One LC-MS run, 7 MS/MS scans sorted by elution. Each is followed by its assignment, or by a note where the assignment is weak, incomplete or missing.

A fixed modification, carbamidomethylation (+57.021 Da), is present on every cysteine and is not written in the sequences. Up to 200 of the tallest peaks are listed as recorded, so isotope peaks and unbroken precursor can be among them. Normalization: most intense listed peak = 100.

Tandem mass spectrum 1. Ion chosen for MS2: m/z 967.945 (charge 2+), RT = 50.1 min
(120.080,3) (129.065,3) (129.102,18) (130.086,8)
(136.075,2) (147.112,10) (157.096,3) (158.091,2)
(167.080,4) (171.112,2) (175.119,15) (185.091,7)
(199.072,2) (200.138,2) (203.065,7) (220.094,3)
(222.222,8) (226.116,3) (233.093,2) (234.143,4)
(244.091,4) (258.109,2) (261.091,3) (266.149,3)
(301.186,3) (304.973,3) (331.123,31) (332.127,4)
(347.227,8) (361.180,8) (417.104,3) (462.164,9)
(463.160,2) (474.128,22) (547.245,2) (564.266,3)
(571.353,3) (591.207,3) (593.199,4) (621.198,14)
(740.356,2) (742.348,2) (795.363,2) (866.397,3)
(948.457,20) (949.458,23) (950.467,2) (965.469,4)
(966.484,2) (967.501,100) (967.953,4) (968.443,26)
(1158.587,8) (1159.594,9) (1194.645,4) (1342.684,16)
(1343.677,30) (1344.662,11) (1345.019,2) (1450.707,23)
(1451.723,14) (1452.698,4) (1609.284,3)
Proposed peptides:
  SDQMEPSPLPSSLSDTNK picked at isotope +2 (confidence 90%)
PTMs: none; Formula: C79H129N21O33S; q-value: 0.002; Protein match: Nuclear receptor coactivator 2 (Ncoa2, Q61026); Residues: 649-666; Measured neutral mass: 1933.875 Da (M+2 peak)
Fragment ions:
mz,ion
331.123,b3
1343.677,y13 isotope
949.458,y9 isotope
948.457,y9
129.102,y1-H2O
1342.684,y13
147.112,y1
1159.594,y11 isotope
462.164,b4
130.086,y1-NH3
1158.587,y11
203.065,b2
332.127,b3 isotope
564.266,y5
591.207,b5
950.467,y9 2nd isotope

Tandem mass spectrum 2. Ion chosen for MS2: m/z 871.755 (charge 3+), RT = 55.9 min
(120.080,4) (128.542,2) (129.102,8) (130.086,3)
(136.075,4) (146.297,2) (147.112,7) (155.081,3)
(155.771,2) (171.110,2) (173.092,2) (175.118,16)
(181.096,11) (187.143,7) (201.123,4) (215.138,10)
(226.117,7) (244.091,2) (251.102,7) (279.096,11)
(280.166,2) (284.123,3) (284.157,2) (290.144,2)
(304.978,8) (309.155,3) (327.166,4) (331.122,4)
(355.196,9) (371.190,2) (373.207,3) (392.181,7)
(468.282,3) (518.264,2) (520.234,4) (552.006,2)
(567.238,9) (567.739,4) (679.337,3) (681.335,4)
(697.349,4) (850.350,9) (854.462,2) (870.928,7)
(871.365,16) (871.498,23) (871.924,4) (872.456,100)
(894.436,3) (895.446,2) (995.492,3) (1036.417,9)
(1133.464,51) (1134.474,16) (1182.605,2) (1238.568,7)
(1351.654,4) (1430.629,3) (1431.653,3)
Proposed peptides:
  TLSALPQTPTTAPTVPGEGSADTEDR picked at isotope +1 (confidence 85%)
  something unlisted (confidence 15%)
PTMs: none; Formula: C109H178N30O44; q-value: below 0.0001; Protein match: Histone-lysine N-methyltransferase EHMT1 (Ehmt1, Q5DW34); Residues: 165-190; Measured neutral mass: 2612.243 Da (M+1 peak)
Fragment ions:
mz,ion
1133.464,y11
175.118,y1
1134.474,y11 isotope
215.138,b2
567.238,y11 2+
850.350,y8
355.196,b4-H2O
1036.417,y10
187.143,a2
226.117,int(PQ)
327.166,int(PQT)
567.739,y11 2+ isotope
331.122,int(GEGS)
201.123,int(LS)
520.234,y4
373.207,b4
284.123,int(PGE)
1430.629,y14
468.282,b5-H2O
309.155,int(PQT-H2O)
155.081,int(PG)
371.190,int(PTTA)
244.091,int(GEG)
284.157,b3-H2O
290.144,y2
173.092,int(TA)

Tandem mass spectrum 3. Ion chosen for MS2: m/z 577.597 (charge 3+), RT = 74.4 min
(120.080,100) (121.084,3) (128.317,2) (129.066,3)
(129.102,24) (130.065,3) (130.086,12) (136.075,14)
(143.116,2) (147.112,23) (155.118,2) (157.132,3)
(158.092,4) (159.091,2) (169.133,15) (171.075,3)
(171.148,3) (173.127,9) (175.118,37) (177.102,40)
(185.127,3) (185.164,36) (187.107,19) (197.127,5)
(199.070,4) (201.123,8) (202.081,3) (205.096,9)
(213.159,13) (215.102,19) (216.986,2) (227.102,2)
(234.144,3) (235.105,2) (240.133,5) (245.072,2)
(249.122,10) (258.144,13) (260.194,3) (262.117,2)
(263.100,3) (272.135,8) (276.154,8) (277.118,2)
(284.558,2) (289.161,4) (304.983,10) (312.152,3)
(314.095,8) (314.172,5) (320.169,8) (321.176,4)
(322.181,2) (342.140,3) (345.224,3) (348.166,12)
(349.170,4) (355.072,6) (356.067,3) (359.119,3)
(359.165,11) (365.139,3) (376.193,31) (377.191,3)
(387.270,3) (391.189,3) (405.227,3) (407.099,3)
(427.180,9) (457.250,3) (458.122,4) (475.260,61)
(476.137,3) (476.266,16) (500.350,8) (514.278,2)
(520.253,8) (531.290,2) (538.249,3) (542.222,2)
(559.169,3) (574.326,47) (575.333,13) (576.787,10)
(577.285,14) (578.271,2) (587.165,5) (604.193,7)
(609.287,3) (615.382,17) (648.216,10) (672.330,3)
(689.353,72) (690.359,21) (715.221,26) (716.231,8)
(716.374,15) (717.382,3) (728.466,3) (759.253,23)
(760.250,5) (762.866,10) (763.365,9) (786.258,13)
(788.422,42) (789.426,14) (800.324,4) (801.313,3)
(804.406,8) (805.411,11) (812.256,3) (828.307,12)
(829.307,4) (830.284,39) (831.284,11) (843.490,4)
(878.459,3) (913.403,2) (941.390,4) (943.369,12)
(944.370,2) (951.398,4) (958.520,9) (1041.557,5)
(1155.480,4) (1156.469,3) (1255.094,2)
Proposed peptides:
  GFGTDEQAIVDVVSNR, carrying an aluminium ion in place of three protons (+23.958 Da) at an undetermined site (confidence 90%)
Protein match: Annexin A7 (Anxa7, Q07076); Residues: 175-190; Measured neutral mass: 1729.769 Da
Fragment ions:
mz,ion
120.080,imm(F)
689.353,y6
475.260,y4
574.326,y5
788.422,y7
177.102,a2
830.284,b8
175.118,y1
185.164,int(IV-CO)
376.193,y3
759.253,b7
690.359,y6 isotope
215.102,int(VD)
187.107,int(VS)
476.266,y4 isotope
789.426,y7 isotope
213.159,int(IV)
575.333,y5 isotope
943.369,b9
831.284,b8 isotope
359.165,y3-NH3
205.096,b2
272.135,y2-NH3
314.172,int(VDV)
760.250,b7 isotope
158.092,y1-NH3
289.161,y2
672.330,y6-NH3
185.127,int(AI)
202.081,int(SN)
121.084,imm(F) isotope
157.132,int(AI-CO)
457.250,y4-H2O
944.370,b9 isotope
262.117,b3

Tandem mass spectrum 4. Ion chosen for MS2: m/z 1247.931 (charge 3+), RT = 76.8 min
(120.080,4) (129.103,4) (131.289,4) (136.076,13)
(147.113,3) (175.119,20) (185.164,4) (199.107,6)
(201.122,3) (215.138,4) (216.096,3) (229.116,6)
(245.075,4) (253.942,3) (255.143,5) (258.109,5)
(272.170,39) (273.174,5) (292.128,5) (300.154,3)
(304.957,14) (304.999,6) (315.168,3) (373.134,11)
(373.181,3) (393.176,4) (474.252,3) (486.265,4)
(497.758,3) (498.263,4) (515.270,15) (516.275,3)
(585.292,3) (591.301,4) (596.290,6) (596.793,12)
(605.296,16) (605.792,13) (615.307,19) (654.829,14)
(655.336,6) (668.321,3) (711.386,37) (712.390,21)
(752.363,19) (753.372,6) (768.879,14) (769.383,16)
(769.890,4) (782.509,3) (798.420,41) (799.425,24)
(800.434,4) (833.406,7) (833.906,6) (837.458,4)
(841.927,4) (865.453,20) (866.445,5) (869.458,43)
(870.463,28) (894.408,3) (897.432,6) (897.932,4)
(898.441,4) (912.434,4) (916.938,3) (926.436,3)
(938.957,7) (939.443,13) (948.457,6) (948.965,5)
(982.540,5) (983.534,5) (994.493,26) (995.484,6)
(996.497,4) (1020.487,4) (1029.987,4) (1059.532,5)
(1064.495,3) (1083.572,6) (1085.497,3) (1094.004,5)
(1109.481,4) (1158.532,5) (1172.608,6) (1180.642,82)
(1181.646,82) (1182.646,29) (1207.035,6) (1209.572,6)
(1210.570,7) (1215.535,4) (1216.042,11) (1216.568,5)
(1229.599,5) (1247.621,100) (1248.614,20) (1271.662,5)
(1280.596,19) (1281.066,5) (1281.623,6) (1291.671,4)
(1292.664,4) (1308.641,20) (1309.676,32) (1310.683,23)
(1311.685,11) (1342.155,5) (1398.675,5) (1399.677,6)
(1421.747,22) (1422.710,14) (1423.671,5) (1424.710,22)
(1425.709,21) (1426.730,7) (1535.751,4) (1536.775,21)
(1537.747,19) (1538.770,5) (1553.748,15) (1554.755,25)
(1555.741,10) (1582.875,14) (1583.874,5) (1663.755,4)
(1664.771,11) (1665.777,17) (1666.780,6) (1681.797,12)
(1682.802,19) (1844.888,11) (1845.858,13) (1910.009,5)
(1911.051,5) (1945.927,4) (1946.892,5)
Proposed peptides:
  TDRLEHLESQVLDEQTYQ[+0.9840]EDEPTIASPVGWPR picked at isotope +2 (confidence 55%)
  TDRLEHLESQVLDEQ[+0.9840]TYQEDEPTIASPVGWPR picked at isotope +2 (confidence 20%)
  TDRLEHLESQVLDEQTYQEDEPTIASPVGWPR picked at isotope +3 (confidence 15%)
Protein match: Transcription factor ETV6 (Etv6, P97360); Residues: 427-458; Measured neutral mass: 3740.771 Da (M+2 peak)
Fragment ions, taking the likeliest candidate:
mz,ion
1180.642,y11
1181.646,y11 isotope
869.458,y8
798.420,y7
272.170,y2
711.386,y6
1309.676,y12
1182.646,y11 2nd isotope
870.463,y8 isotope
994.493,b8
1554.755,y14 isotope
799.425,y7 isotope
1310.683,y12 isotope
1421.747,b12
1424.710,y13
1536.775,b13
1425.709,y13 isotope
712.390,y6 isotope
865.453,b7
175.119,y1
1308.641,b11
1682.802,y15
615.307,b5
752.363,b6
1665.777,b14
769.383,b13 2+ isotope
605.296,b10 2+
1553.748,y14
515.270,y4
654.829,b11 2+
768.879,b13 2+
1845.858,y16
605.792,b10 2+ isotope
136.076,imm(Y)
939.443,b16-NH3 2+
596.793,b10-H2O 2+ isotope
1664.771,y15-H2O
373.134,int(DEQ)
1216.042,b20 2+
1311.685,y12 2nd isotope
938.957,b16-H2O 2+
1210.570,b10 isotope
833.406,b14 2+
655.336,b11 2+ isotope
833.906,b14 2+ isotope
229.116,int(LD)
596.290,b10-H2O 2+
1666.780,b14 isotope
753.372,b6 isotope
1209.572,b10
199.107,int(PT)
1207.035,b20-H2O 2+
897.432,b15 2+
1083.572,y10
1094.004,b18 2+
255.143,y2-NH3
982.540,y9
983.534,y9 isotope
1216.568,y21 2+
258.109,int(EQ)
1946.892,y17
1158.532,b19 2+
273.174,y2 isotope
897.932,b15 2+ isotope
1291.671,y12-H2O
1020.487,b17-H2O 2+
1292.664,y12-H2O isotope
215.138,int(TI)
245.075,int(DE)
769.890,b13 2+ 2nd isotope
837.458,a7
1535.751,y14-H2O
393.176,int(QTY)
898.441,b15 2+ 2nd isotope
486.265,b4
800.434,y7 2nd isotope
1085.497,b18-NH3 2+
373.181,b3
1064.495,b9-NH3
216.096,int(SQ)
516.275,y4 isotope
201.122,int(LD-CO)

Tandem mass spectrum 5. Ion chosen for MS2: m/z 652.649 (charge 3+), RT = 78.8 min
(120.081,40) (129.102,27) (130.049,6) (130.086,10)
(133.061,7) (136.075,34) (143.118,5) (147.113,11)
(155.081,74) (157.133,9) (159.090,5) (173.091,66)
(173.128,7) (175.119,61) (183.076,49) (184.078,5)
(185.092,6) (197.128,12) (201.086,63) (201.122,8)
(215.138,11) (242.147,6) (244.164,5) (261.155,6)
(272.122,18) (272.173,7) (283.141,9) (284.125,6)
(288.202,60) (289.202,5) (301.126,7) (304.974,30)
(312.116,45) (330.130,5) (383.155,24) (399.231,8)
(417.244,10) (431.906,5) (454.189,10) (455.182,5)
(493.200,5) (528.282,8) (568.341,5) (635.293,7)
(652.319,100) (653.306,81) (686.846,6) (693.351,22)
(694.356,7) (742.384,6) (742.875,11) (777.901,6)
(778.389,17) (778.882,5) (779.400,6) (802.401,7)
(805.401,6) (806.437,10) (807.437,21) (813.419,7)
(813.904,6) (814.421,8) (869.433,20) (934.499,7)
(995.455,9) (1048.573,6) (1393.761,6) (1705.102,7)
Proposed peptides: no peptide assigned
Measured neutral mass: 1954.925 Da

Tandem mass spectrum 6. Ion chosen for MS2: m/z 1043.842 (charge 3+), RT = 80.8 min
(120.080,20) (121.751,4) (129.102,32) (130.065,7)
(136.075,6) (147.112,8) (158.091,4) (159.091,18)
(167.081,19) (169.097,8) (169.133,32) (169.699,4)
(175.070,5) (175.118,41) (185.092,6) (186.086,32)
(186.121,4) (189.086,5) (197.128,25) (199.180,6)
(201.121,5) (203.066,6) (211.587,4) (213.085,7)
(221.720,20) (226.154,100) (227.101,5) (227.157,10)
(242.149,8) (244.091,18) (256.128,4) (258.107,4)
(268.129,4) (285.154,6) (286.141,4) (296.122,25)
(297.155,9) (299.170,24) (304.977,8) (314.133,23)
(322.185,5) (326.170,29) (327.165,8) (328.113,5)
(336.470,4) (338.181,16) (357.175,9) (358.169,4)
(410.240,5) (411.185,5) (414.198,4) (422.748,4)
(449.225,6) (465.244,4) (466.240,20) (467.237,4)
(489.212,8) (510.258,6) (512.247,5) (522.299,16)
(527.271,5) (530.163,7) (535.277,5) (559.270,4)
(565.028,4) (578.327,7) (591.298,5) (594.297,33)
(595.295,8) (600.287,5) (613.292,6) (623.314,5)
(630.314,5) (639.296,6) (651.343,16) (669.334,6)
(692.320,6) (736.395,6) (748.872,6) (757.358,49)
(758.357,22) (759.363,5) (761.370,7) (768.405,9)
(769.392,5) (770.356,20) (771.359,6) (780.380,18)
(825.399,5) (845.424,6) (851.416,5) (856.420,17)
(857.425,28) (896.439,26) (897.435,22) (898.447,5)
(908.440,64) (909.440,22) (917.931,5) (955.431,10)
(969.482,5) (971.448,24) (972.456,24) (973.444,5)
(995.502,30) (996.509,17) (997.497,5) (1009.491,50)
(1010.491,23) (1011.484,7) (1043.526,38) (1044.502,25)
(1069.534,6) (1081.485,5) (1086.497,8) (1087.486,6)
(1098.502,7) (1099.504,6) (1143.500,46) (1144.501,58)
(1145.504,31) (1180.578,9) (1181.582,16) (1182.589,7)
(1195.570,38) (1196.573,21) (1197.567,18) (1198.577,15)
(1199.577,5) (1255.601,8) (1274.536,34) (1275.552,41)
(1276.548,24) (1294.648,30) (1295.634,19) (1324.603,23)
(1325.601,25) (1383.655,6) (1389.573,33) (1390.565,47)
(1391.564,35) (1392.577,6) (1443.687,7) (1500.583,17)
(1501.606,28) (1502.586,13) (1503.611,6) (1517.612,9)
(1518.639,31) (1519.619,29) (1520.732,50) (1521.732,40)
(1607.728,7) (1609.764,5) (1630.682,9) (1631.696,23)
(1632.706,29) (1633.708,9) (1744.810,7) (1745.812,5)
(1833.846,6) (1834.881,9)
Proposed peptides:
  ASPAPAQLCVVEAPSEPVEWTGAEESLFR picked at isotope +2 (confidence 90%)
PTMs: only the fixed ones; Formula: C138H211N35O46S; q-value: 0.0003; Protein match: Histone-lysine N-methyltransferase EZH1 (Ezh1, P70351); Residues: 415-443; Measured neutral mass: 3128.504 Da (M+2 peak)
Fragment ions:
mz,ion
908.440,y8
1520.732,y13
1009.491,y9
175.118,y1
1521.732,y13 isotope
1195.570,y10
1294.648,b13
995.502,b10
326.170,y5 2+
896.439,b9
296.122,int(PSE-H2O)
1325.601,y11 isotope
299.170,a4
314.133,int(PSE)
1010.491,y9 isotope
1324.603,y11
897.435,b9 isotope
909.440,y8 isotope
1196.573,y10 isotope
120.080,imm(F)
780.380,y6
159.091,imm(W)
1197.567,y10 2nd isotope
996.509,b10 isotope
651.343,y5
522.299,y4
1198.577,y10 3rd isotope
297.155,int(PAQ)
327.165,b4
578.327,int(PAPAQL)
736.395,b8
669.334,int(PAQLCV)
613.292,int(PVEWT)
1833.846,y16
639.296,int(PSEPVE)
851.416,y7
512.247,int(PVEW)
322.185,y2
623.314,b7
411.185,int(PSEP)
410.240,int(PAQL)
825.399,y14 2+
158.091,y1-NH3
465.244,int(PAPAQ)
258.107,int(GAE)
256.128,b3

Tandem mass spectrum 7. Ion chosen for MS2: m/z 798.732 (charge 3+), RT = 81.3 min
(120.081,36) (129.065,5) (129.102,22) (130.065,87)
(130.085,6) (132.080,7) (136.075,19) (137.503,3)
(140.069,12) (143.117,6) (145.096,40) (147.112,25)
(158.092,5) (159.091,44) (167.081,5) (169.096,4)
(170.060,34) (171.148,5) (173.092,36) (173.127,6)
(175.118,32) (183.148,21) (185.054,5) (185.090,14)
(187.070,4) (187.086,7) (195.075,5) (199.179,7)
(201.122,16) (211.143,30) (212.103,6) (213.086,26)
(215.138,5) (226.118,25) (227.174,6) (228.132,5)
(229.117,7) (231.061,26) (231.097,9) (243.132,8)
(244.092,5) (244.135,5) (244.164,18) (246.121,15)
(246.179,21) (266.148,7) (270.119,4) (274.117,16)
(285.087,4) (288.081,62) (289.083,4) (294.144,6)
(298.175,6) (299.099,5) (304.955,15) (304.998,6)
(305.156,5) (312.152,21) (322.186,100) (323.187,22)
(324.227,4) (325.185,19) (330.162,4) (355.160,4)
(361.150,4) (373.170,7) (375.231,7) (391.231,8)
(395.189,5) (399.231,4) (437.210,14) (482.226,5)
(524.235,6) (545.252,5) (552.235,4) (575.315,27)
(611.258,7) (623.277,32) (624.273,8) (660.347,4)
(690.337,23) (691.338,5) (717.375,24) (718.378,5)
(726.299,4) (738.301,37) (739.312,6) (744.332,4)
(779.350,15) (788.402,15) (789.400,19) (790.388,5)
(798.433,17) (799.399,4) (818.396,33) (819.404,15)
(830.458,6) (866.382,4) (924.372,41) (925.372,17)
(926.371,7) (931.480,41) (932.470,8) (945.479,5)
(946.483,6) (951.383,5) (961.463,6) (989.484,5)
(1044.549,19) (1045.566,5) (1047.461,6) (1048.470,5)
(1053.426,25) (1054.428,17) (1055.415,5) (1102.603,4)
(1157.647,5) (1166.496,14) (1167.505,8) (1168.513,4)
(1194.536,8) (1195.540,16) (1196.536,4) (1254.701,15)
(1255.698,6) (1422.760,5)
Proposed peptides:
  SWSPPAEESPAPLILQDAESLR picked at isotope +1 (confidence 90%)
PTMs: none; Formula: C106H165N27O36; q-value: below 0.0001; Protein match: Fanconi anemia group G protein homolog (Fancg, Q9EQR6); Residues: 188-209; Measured neutral mass: 2393.174 Da (M+1 peak)
Fragment ions:
mz,ion
159.091,imm(W)
931.480,y8
818.396,y7
175.118,y1
575.315,y5
690.337,y6
274.117,b2
246.121,a2
819.404,y7 isotope
1254.701,y11
375.231,y3
1255.698,y11 isotope
691.338,y6 isotope
158.092,y1-NH3
1157.647,y10
361.150,b3

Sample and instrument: The sample was obtained from Mus musculus. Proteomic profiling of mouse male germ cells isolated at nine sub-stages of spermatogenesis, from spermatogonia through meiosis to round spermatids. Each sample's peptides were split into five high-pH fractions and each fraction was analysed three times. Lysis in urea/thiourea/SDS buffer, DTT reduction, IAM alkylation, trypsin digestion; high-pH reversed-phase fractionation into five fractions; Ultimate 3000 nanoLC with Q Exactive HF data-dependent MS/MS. Sample conditions: material: male germ cells; fraction: fraction 1. The sample was digested using trypsin. Fragmentation by HCD; spectra measured on Q Exactive HF.